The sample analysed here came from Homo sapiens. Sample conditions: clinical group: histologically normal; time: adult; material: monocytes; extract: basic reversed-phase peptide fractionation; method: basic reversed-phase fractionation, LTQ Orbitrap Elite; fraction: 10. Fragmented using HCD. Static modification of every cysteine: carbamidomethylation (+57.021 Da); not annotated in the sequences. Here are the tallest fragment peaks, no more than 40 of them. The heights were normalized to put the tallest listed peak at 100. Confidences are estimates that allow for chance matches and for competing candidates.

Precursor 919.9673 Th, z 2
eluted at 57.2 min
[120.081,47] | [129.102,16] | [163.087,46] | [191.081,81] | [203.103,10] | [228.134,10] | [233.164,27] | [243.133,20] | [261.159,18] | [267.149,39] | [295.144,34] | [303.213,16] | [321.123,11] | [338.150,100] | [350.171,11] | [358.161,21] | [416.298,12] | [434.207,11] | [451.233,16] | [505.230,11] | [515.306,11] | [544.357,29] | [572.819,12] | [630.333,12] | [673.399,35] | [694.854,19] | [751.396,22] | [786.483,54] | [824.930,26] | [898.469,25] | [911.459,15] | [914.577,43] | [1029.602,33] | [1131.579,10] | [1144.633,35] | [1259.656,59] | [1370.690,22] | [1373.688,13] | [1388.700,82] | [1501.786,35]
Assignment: (+43.01)-FFLEDDDKLEQIRK, very strong
Elemental formula: C82H127N21O27
Theoretical neutral mass: 1837.9210 Da
Error: -0.5 ppm
Share of listed intensity explained: 85%
Source protein: Tryptophan--tRNA ligase, cytoplasmic (WARS1, P23381)
Location: 405-418
Taxon: Homo sapiens
Measured neutral mass: 1837.920 Da
Order not shown by the fragments: R13-K14
Peak labels: 338.150: b2, 1388.700: y11, 191.081: b1, 1259.656: y10, 786.483: y6, 120.081: imm. F, 163.087: a1, 914.577: y7, 1144.633: y9, 673.399: y5, 1501.786: y12, 1029.602: y8, 544.357: y4, 233.164: internal FL-CO, 824.930: y13^2+, 751.396: y12^2+, 1370.690: y11-H2O, 358.161: internal LED, 243.133: internal LE, 694.854: y11^2+, 261.159: internal FL, 451.233: b3, 303.213: y2, 129.102: y1-H2O, 911.459: prec-NH3^2+, 416.298: y3, 572.819: y9^2+, 630.333: y10^2+, 505.230: internal FLED, 515.306: y8^2+